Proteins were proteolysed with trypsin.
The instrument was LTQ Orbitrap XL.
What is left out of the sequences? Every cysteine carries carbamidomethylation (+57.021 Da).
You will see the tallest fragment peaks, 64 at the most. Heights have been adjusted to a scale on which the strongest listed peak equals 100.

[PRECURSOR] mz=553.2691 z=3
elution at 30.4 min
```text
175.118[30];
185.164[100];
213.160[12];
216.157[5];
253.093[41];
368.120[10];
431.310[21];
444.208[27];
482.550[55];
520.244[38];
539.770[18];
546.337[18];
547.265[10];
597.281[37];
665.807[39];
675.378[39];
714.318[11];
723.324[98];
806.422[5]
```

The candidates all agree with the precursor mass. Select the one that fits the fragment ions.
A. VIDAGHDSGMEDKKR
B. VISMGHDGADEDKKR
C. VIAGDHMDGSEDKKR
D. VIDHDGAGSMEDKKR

Answer: D, VIDHDGAGSMEDKKR. A count of matched b and y ions gives 9 for A, 7 for B, 7 for C and 11 for D.

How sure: 0.99
Identified fragments: y1 = 175.12 | y3 = 431.31 | y3++ = 216.16 | y4 = 546.34 | y5 = 675.38 | y6 = 806.42 | y10++ = 539.77 | y11++ = 597.28 | y12++ = 665.81 | y12+++ = 444.21 | y13++ = 723.32 | y13+++ = 482.55 | y14+++ = 520.24 | b2 = 213.16 | y13-H2O++ = 714.32 | a2 = 185.16 | precursor-H2O+++ = 547.27 | DH internal = 253.09 | DHD internal = 368.12